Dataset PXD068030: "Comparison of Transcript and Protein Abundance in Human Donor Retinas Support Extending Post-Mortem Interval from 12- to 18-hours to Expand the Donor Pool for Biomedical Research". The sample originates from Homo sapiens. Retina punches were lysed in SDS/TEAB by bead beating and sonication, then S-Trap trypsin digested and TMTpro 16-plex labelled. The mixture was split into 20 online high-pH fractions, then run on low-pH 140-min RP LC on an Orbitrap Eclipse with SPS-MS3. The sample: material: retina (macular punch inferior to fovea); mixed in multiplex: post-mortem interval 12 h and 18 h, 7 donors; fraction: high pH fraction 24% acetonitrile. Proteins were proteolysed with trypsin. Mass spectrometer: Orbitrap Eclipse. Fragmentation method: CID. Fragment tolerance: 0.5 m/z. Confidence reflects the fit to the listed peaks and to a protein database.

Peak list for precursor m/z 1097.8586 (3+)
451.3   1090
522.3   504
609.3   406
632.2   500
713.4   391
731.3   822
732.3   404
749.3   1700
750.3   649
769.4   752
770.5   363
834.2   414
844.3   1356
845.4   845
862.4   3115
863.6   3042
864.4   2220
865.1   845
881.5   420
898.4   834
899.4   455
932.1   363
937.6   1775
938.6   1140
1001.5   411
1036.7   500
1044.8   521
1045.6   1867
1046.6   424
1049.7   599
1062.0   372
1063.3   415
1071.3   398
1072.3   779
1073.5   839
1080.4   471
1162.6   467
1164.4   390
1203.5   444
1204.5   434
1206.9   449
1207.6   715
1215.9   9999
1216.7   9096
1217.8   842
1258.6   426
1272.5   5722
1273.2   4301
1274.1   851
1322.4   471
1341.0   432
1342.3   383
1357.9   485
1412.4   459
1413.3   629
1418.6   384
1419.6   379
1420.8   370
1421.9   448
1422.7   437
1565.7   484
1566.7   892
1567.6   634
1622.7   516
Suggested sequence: SGSSMEAVLPIMSQFPEIETC[Carbamidomethyl]VEC[Carbamidomethyl]SAK[TMTpro]
Chance of being right: 0.99
Other candidates: nothing close
Modifications: carbamidomethylation on C21, carbamidomethylation on C24 and a TMTpro tag on K27 | Formula: C133[13C]7H228N32[15N]2O48S4 | Intensity explained: 48% | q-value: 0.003 | From protein: Mitochondrial Rho GTPase 2 (RHOT2, Q8IXI1) | Species: Homo sapiens
Peaks accounted for: y1 (451.3); y2 (522.3); y3 (609.3); y4 (769.4); y5 (898.4); y8 (1258.6); y13++ (937.6); y14++ (1001.5); y18++ (1215.9); y19++ (1272.5); y22++ (1421.9); b8 (749.3); b9 (862.4); b12 (1203.5); b14 (1418.6); b15 (1565.7); b24++ (1342.3); y5-NH3 (881.5); b7-H2O (632.2); b8-H2O (731.3); b9-H2O (844.3); b8-H2O iso1 (732.3); b8 iso1 (750.3); y4 iso1 (770.5); b9-H2O iso1 (845.4); y5 iso1 (899.4); b14 iso1 (1419.6)